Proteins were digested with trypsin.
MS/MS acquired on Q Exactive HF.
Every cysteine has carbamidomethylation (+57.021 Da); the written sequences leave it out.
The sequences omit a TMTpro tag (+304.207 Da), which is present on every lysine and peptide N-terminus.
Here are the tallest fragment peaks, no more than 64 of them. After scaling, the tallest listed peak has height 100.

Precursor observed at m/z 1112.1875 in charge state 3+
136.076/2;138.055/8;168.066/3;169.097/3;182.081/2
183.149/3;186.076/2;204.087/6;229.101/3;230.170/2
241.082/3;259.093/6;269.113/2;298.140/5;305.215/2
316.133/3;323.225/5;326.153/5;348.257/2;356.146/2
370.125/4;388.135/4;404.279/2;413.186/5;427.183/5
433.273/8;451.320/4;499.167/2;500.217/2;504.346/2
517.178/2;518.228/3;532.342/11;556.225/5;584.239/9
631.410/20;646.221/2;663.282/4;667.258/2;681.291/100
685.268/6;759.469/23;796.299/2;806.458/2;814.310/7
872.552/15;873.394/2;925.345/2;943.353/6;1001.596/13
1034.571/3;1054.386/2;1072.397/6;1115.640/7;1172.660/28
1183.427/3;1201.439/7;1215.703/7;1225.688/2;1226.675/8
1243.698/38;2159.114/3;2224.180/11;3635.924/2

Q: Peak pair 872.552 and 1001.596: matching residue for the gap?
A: gap=129.044; residue=glutamate (E); residue mass=129.043

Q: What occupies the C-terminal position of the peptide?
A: Tyrosine, Y.

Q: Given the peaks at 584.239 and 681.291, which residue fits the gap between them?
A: Gap 97.052: proline (P), residue mass 97.053.

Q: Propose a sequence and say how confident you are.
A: QVVQLENGAPAEEEEEEEEPIPPMSSY (firm)

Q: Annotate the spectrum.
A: 136.076 (imm(Y)), 169.097 (int. AP), 182.081 (y1), 229.101 (int. PM), 241.082 (int. EE-H2O), 259.093 (int. EE), 269.113 (y2), 298.140 (int. PAE), 305.215 (tag ion), 316.133 (int. PMS), 326.153 (int. PPM), 356.146 (y3), 370.125 (int. EEE-H2O), 388.135 (int. EEE), 413.186 (int. PPMS), 427.183 (int. PAEE), 433.273 (b1), 500.217 (int. PPMSS), 504.346 (a2), 517.178 (int. EEEE), 532.342 (b2), 556.225 (int. PAEEE), 584.239 (y5), 631.410 (b3), 663.282 (y6-H2O), 681.291 (y6), 685.268 (int. PAEEEE), 759.469 (b4), 872.552 (b5), 1001.596 (b6), 1115.640 (b7), 1172.660 (b8), 1215.703 (a9), 1225.688 (b9-H2O), 1226.675 (b9-NH3), 1243.698 (b9)

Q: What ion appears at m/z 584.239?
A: For m/z 584.239, the assignment is y5: the last 5 residues (PMSSY), charge 1+.

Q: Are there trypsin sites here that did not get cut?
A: None present.

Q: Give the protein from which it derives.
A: AP-3 complex subunit delta-1 (Ap3d1, F7F0K5), residues 947 to 973.

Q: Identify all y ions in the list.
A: y1, y2, y3, y5 and y6.